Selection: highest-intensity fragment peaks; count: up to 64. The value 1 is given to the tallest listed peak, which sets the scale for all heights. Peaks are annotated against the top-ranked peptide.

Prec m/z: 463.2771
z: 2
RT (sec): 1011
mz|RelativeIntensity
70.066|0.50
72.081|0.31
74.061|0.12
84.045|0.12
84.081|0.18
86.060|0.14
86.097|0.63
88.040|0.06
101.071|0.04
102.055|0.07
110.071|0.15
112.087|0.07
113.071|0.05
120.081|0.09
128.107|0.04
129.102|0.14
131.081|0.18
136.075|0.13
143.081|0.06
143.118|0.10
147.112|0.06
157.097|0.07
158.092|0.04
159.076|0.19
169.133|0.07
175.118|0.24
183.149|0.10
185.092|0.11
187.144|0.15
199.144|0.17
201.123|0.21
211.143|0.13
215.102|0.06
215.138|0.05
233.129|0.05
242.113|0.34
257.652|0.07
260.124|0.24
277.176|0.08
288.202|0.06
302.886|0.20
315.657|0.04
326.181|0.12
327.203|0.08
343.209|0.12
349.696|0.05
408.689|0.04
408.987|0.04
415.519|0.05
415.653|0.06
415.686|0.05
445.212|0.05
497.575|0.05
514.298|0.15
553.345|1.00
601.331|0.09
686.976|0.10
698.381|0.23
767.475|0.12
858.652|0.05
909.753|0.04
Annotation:
175.118 y1
343.209 y3
553.345 y5
277.176 y5++
767.475 y7
159.076 b2
260.124 b3
158.092 y1-NH3
326.181 y3-NH3
242.113 b3-H2O
131.081 a2
183.149 internal-LP-CO
187.144 internal-TL-CO
211.143 internal-LP
215.138 internal-TL
70.066 immonium P
74.061 immonium T
86.097 immonium L/I
112.087 immonium R-NH3
Hits:
  SATLPLPAR 98%
PTMs: none
Formula: C41H72N12O12
Monoisotopic mass: 924.5393 Da
Share of listed intensity explained: 53%
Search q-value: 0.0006
Protein's organism: Mus musculus
Precursor neutral mass: 924.540 Da

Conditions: The sample under study is from Mus musculus. Experimental condition: genotype: wild type; treatment: IgG control pull-down. The digesting enzyme was trypsin. Peptides were fragmented with HCD and the spectra were recorded on Q Exactive.